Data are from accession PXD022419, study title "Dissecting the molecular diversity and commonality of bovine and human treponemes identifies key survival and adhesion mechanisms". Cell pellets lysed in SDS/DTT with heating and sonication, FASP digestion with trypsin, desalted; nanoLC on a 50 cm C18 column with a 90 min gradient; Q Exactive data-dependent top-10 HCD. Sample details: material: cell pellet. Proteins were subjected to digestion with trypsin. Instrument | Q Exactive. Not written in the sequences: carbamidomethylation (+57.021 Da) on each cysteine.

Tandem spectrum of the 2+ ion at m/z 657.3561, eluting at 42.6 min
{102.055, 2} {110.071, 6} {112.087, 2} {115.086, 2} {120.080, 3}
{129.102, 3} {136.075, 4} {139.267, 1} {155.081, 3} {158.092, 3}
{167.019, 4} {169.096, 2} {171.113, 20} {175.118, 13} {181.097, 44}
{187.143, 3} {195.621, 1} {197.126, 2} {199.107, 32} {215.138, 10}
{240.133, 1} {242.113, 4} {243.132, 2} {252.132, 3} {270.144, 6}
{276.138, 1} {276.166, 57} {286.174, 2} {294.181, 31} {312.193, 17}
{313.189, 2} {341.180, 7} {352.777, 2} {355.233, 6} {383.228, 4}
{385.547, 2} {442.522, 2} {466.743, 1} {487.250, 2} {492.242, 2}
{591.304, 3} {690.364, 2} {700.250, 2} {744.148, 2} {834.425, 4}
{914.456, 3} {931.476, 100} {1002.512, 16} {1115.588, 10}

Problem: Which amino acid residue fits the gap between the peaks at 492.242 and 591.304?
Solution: Subtraction gives 99.062, which matches the residue mass of valine (V) (99.068).

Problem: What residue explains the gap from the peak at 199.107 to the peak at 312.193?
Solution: The gap is 113.086, which matches leucine or isoleucine (L/I), residue mass 113.084.

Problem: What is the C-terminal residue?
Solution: R, that is, arginine.

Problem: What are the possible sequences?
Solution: {"PTLAPGSVVTDTR": "very high"}

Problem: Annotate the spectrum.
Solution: y9 931.48, y2 276.17, b2-H2O 181.10, b2 199.11, b3-H2O 294.18, a2 171.11, b3 312.19, y10 1002.51, y1 175.12, y11 1115.59, internal TL 215.14, internal PGSV 341.18, a4 355.23, y8 834.43, internal PGS 242.11, b4 383.23, internal PG 155.08, internal TL-CO 187.14, y5 591.30, y1-NH3 158.09, y9-NH3 914.46, internal TLA 286.17, internal AP 169.10, y4 492.24, imm R-NH3 112.09, internal TL-H2O 197.13

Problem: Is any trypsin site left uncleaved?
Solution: It has none.

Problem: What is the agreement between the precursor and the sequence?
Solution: The error is -0.8 ppm, given a calculated m/z of 657.3566.

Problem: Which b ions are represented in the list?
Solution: b2, b3 and b4.

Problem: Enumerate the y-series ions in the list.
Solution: y1, y2, y4, y5, y8, y9, y10 and y11.